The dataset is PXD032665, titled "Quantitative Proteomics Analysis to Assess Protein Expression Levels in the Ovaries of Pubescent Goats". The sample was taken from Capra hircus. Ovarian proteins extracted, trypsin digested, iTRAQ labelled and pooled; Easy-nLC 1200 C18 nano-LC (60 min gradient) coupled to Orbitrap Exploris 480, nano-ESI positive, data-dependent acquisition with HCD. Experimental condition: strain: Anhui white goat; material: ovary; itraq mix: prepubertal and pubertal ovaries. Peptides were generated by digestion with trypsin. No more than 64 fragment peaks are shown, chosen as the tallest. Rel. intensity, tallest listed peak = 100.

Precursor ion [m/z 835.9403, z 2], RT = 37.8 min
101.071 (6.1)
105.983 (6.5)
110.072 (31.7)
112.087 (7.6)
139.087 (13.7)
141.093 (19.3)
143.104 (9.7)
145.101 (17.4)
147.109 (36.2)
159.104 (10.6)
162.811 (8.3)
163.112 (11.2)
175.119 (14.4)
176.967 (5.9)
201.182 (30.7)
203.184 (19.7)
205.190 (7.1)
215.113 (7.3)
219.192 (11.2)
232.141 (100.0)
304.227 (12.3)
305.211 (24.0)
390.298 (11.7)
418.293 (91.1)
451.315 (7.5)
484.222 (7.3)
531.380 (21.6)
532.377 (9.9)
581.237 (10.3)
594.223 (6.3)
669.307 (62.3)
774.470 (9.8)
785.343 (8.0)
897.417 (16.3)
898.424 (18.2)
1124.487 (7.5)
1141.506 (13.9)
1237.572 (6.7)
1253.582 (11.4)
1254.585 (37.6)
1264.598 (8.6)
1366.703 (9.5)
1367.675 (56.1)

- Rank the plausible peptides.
  [+304.2054]-LIQDLDANHDGR (confidence 0.99)

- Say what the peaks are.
  - 101.071: imm(Q)
- 110.072: imm(H)
- 112.087: imm(R-NH3)
- 175.119: y1
- 215.113: y2-NH3
- 232.141: y2
- 305.211: whole tag
- 390.298: a1
- 418.293: b1
- 484.222: y4
- 531.380: b2
- 581.237: y5-NH3
- 669.307: y6
- 774.470: b4
- 897.417: y8
- 898.424: y8 iso1
- 1253.582: y11

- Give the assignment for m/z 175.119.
  That peak, m/z 175.119, is y1: the last residue (R), charge 1+.

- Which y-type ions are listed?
  y1, y2, y4, y6, y8 and y11.

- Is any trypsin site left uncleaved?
  None present.